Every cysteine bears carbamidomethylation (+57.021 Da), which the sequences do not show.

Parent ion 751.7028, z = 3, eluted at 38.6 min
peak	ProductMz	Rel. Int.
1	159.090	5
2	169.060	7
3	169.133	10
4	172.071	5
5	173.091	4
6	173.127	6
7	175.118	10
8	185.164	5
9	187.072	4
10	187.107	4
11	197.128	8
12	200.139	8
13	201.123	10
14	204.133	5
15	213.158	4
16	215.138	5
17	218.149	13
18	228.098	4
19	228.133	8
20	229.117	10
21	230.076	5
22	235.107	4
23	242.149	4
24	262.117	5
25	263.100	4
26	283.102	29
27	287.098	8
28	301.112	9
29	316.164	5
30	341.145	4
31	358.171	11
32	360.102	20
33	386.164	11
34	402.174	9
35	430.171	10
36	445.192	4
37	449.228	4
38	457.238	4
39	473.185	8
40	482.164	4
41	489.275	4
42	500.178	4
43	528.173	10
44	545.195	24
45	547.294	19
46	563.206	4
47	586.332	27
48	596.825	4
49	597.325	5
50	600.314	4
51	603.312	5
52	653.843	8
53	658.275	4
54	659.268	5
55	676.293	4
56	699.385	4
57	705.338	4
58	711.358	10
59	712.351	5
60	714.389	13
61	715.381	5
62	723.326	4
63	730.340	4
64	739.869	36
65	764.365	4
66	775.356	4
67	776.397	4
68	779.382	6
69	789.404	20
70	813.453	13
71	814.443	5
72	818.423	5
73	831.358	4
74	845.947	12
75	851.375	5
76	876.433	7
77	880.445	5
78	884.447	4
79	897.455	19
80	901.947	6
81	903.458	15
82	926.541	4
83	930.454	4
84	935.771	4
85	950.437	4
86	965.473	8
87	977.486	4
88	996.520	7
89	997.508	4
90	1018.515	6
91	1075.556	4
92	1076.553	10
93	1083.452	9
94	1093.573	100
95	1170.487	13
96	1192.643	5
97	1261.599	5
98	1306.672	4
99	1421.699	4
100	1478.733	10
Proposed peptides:
1. EGNFDLVGN(deam)NVPVFFNRDAK - 95%
Modified residues: deamidation on N9
Calculated mass: 2252.0862 Da
Precursor error: +0.2 ppm
Share of listed intensity explained: 60%
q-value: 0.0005
Neutral mass: 2252.087 Da
Order not fixed by the main ion series: E1-G2, R17-D18, A19-K20
Explained peaks: 169.06 is b2-H2O; 169.13 is int VP-CO; 172.07 is int GN; 185.16 is int LV-CO; 187.07 is b2; 197.13 is int VP; 200.14 is y2-H2O; 201.12 is y2-NH3; 213.16 is int LV; 218.15 is y2; 229.12 is int DL; 230.08 is int N(deam)N; 235.11 is int FD-CO; 262.12 is int NF; 263.10 is int FD; 283.10 is b3-H2O; 287.10 is int GN(deam)N; 301.11 is b3; 386.16 is int VGN(deam)N; 430.17 is b4-H2O; 449.23 is y7²⁺; 489.28 is y4; 545.20 is b5-H2O; 547.29 is y9²⁺; 563.21 is b5; 596.83 is y10²⁺; 597.33 is y10²⁺ 13C; 603.31 is y5; 653.84 is y11²⁺; 658.28 is b6-H2O; 659.27 is b6-NH3; 676.29 is b6; 711.36 is y12²⁺; 739.87 is y13²⁺; 775.36 is b7; 789.40 is y14²⁺; 845.95 is y15²⁺; 897.46 is y7; 903.46 is y16²⁺; 996.52 is y8; 1075.56 is y9-H2O; 1076.55 is y9-NH3; 1093.57 is y9; 1192.64 is y10; 1306.67 is y11; 1421.70 is y12; 1478.73 is y13

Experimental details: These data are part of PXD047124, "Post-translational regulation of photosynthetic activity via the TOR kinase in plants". The biological source of the sample is Nicotiana benthamiana. The sample: material: leaf; treatment: vehicle (DMSO). The proteins were cleaved with trypsin. Instrument used: Q Exactive. Fragmentation used: HCD.